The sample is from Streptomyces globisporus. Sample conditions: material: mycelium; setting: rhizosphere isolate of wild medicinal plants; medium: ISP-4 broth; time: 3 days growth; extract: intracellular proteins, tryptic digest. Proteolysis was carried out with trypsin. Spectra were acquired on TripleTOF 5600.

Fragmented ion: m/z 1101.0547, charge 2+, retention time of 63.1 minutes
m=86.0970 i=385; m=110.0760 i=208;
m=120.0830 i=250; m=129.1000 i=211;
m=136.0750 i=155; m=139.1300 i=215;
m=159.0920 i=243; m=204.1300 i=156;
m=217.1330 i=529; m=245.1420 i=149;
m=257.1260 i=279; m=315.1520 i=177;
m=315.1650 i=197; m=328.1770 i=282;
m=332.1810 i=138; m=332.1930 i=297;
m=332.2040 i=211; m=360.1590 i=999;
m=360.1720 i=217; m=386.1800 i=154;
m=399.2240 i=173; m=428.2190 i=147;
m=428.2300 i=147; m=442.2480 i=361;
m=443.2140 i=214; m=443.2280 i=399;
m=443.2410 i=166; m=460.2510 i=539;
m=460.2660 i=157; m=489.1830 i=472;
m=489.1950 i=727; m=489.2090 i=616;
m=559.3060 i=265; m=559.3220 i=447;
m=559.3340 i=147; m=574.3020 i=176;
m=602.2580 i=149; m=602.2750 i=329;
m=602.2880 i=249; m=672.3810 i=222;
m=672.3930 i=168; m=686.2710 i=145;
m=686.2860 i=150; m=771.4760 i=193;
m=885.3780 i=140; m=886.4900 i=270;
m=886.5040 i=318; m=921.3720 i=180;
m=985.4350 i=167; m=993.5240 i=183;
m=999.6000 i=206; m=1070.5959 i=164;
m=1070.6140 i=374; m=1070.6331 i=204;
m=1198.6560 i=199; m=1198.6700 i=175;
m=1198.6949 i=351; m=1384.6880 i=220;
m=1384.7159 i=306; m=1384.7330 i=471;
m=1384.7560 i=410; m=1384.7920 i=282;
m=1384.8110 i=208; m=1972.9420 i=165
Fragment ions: 86.0970: Imm-L/I; 120.0830: Imm-F; 159.0920: Imm-W; 315.1650: y3-NH3+; 332.1930: y3+; 386.1800: internal WQA; 399.2240: internal AIDV; 428.2300: internal IWQ; 443.2280: y4-NH3+; 460.2510: y4+; 489.1950: internal PFDE; 559.3220: y5+; 672.3930: y6+; 686.2710: b6-H2O+; 771.4760: y7+; 886.5040: y8+; 985.4350: b8-H2O+; 993.5240: y17++; 999.6000: y9+; 1070.6140: y10+; 1198.6700: y11+; 1384.7560: y12+
Proposed sequence: NTPFDEIWQAIDVLVQQGK
Reliability: high, 99%
Mods: none; Molecular formula: C100H153N25O31; Calculated mass: 2200.1164 Da; Share of listed intensity explained: 37%; Bond coverage: 11 of 18; Measured neutral mass: 2200.095 Da